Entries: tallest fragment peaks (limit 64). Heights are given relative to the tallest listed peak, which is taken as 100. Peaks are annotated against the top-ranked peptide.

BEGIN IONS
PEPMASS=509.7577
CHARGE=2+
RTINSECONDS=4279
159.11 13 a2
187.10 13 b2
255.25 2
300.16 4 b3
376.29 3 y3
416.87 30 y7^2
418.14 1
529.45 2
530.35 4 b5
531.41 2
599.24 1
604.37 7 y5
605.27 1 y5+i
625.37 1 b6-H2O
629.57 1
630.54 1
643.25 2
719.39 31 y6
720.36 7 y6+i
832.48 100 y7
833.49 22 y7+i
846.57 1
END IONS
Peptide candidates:
1. SVLDDINDK: 50%
2. SVIDDINDK: 50%
I/L variants: identical fragment masses.

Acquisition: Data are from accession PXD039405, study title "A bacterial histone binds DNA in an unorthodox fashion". The sample: organism: Bdellovibrio bacteriovorus; material: cells; extract: sucrose gradient top fraction (soluble cytosolic proteins); method: LTQ Orbitrap Velos, CID, 120 min stepped gradient. Digest: trypsin. Fragmented by CID. Fragment tolerance: 0.5 m/z.